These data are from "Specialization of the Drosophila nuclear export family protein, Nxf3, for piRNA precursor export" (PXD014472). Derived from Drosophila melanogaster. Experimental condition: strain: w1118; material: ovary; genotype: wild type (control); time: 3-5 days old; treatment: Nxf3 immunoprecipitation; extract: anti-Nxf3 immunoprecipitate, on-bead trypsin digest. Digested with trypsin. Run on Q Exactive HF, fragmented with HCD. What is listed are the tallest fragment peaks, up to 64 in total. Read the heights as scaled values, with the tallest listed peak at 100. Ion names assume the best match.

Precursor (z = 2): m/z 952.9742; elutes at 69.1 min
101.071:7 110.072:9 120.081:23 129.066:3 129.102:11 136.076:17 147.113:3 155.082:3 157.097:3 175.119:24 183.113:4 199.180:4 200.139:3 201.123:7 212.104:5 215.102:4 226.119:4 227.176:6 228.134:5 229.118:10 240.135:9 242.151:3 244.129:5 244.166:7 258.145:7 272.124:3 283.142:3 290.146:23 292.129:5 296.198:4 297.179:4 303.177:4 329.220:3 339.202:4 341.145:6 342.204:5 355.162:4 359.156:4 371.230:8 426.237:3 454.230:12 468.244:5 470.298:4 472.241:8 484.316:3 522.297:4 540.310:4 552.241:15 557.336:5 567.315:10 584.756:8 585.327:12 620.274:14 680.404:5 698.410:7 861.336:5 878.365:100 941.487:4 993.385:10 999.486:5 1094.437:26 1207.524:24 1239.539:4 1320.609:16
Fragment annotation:
| m/z | ion |
|---|---|
| 120.081 | F immonium |
| 129.102 | VG-CO internal |
| 157.097 | VG internal |
| 175.119 | y1 |
| 199.180 | LL-CO internal |
| 201.123 | a2 |
| 212.104 | PN internal |
| 215.102 | DV internal |
| 226.119 | VGS-H2O internal |
| 227.176 | LL internal |
| 229.118 | b2 |
| 240.135 | GSL-H2O internal |
| 244.129 | VGS internal |
| 258.145 | GSL internal |
| 272.124 | DVG internal |
| 290.146 | y2 |
| 359.156 | DVGS internal |
| 371.230 | GSLL internal |
| 454.230 | b5-H2O |
| 472.241 | b5 |
| 552.241 | y4 |
| 567.315 | b6-H2O |
| 585.327 | b6 |
| 680.404 | b7-H2O |
| 698.410 | b7 |
| 861.336 | y7-NH3 |
| 878.365 | y7 |
| 993.385 | y8 |
| 1094.437 | y9 |
| 1207.524 | y10 |
| 1320.609 | y11 |
Matches: {"LDVGSLLITDPNDFDDR": "90%"}
Chemical formula: C82H129N21O31
Monoisotopic mass: 1903.9163 Da
Precursor mass error: +9.2 ppm
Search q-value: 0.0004
Observed mass: 1903.934 Da
Order not fixed by the main ion series: L1-D2, V3-S5, P11-D13, F14-D15